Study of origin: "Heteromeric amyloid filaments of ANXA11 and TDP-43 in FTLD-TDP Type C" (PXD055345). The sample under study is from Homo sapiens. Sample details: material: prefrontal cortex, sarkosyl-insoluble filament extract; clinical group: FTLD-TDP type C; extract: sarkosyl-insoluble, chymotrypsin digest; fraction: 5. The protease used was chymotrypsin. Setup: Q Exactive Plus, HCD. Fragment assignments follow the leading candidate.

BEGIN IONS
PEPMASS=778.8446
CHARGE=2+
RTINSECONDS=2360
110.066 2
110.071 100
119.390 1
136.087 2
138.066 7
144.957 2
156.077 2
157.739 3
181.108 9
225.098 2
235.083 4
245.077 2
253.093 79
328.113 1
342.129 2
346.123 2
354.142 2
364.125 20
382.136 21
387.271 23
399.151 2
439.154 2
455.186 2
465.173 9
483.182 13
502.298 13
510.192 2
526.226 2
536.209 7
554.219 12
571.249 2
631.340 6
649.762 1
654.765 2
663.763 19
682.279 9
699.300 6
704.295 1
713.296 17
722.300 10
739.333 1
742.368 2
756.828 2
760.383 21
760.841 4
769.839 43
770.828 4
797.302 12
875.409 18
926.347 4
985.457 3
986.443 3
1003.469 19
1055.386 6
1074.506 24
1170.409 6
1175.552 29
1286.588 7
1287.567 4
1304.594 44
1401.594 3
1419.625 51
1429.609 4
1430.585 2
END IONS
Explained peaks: {"110.071": "imm(H)", "253.093": "b2", "1419.625": "y12", "1304.594": "y11", "769.839": "precursor-H2O^2", "1175.552": "y10", "1074.506": "y9", "387.271": "y3", "382.136": "b3", "760.383": "y6", "364.125": "b3-H2O", "663.763": "b11^2", "1003.469": "y8", "875.409": "y7", "713.296": "b12^2", "502.298": "y4", "483.182": "b4", "797.302": "b7", "554.219": "b5", "682.279": "b6", "465.173": "b4-H2O", "536.209": "b5-H2O", "1286.588": "y11-H2O", "1170.409": "b10", "631.340": "y5", "1055.386": "b9", "926.347": "b8", "235.083": "b2-H2O", "1287.567": "y11-NH3", "986.443": "y8-NH3", "985.457": "y8-H2O", "526.226": "a5", "742.368": "y6-H2O", "354.142": "a3", "225.098": "a2", "346.123": "internal DET", "245.077": "internal DE", "455.186": "a4", "328.113": "internal DET-H2O", "704.295": "b12-H2O^2"}
Suggested sequence: HDETAQDEEDRVL
P(correct): 99%
Modified residues: none
Chemical formula: C62H97N19O28
Calculated monoisotopic mass: 1555.6750 Da
Mass error: -0.3 ppm
Explained intensity: 90%
Bond coverage: 12 of 12
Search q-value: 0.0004
Source protein: Pleckstrin homology domain-containing family B member 1 (PLEKHB1, Q9UF11)
Position in protein: 55-67
Residues whose order the peaks leave open: none